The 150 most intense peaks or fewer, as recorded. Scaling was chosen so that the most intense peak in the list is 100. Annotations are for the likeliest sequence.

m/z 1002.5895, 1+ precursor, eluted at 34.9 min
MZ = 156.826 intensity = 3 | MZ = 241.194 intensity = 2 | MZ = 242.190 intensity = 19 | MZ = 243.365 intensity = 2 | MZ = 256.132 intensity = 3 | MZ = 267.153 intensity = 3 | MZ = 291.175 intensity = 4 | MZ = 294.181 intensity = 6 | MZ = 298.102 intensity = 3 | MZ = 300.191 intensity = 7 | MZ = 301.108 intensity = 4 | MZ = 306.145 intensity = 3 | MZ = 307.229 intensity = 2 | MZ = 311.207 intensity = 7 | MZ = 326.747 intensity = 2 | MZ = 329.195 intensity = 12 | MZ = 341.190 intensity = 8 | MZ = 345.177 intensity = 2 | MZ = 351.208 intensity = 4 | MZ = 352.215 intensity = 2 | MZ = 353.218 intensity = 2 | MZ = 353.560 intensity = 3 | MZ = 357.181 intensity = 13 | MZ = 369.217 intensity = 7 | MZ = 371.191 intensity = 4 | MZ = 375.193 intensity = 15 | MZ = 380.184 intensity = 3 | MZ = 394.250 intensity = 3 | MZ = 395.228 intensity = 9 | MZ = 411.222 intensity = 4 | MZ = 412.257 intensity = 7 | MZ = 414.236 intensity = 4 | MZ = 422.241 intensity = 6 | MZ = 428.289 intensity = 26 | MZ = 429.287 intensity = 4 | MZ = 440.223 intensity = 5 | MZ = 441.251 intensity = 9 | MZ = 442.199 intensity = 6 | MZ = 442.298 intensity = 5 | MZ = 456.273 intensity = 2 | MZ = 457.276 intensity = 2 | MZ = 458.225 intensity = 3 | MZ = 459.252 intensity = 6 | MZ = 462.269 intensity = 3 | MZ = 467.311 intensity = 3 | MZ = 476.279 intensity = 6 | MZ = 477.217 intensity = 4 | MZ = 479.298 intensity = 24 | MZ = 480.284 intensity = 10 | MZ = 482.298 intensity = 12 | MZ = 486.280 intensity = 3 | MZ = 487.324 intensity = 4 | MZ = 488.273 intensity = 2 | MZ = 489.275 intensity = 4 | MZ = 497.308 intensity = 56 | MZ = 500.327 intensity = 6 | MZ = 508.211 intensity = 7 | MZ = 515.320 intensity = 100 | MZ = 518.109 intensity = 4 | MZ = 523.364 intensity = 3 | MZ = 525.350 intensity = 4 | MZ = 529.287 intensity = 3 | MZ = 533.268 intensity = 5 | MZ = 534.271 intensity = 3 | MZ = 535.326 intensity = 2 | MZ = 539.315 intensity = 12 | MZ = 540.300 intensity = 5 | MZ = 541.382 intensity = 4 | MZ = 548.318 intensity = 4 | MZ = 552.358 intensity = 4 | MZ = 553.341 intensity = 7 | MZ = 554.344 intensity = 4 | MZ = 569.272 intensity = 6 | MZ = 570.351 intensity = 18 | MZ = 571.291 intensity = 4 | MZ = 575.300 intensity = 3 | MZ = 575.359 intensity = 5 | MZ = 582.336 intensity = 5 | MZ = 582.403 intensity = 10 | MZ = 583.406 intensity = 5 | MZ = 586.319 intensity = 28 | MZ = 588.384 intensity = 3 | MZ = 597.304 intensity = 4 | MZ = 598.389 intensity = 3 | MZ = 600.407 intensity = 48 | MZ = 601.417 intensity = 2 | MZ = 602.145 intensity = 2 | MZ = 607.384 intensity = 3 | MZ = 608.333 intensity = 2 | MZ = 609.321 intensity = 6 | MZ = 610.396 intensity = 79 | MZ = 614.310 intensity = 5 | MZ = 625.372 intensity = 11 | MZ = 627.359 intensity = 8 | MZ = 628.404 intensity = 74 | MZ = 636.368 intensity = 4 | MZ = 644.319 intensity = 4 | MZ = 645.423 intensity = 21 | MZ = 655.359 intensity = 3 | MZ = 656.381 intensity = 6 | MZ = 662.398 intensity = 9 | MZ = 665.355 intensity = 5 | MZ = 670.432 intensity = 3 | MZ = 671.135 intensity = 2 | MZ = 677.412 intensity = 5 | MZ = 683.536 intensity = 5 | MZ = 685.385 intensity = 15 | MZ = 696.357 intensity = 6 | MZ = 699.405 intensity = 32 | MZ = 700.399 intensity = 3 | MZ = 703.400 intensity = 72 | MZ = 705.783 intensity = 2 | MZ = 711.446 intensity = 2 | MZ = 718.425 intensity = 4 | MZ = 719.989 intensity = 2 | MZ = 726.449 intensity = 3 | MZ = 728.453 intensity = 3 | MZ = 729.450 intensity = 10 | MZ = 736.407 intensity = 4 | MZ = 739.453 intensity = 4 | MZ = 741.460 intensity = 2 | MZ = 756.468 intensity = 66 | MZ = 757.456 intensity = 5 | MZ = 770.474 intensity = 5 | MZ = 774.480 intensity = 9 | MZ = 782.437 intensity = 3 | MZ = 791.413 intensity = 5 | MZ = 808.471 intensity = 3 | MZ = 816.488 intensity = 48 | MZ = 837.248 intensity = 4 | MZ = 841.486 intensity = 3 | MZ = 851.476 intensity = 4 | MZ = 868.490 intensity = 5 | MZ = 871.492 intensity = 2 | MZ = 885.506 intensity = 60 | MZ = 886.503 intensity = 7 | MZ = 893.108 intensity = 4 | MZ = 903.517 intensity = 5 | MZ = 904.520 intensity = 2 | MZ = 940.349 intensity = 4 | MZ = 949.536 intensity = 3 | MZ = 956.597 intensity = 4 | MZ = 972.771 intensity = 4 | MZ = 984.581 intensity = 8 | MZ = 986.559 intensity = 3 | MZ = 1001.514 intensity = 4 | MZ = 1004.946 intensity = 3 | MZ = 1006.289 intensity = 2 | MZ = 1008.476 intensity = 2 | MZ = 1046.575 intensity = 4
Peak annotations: b5 (515.32) | b6-H2O (610.40) | b6 (628.40) | y6 (703.40) | b7 (756.47) | b8 (885.51) | b5-H2O (497.31) | a6 (600.41) | y7 (816.49) | b4 (428.29) | int. LK (242.19) | y6-H2O (685.39) | y3 (375.19) | y3-H2O (357.18) | prec-H2O (984.58) | b3 (300.19) | b8 M+1 (886.50) | b8-NH3 (868.49) | int. LKSI (442.30) | a5 (487.32) | b4 M+1 (429.29) | int. IQE (371.19) | y5 (575.30) | int. SIQE (458.23) | y4 (488.27) | a6 M+1 (601.42) | int. KSIQ (457.28)
Peptide: SVLKSIQEV [0.99]
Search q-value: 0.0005
Organism: Homo sapiens
Precursor neutral mass: 1001.582 Da

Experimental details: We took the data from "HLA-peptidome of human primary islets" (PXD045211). The sample material stems from Homo sapiens. The sample: material: pancreatic islets; clinical group: non-diabetic donor; treatment: none (untreated); extract: HLA class I-bound peptides (W6/32 immunoprecipitation). These peptides were analyzed without prior protease digestion. Mass spectrometer used: timsTOF SCP.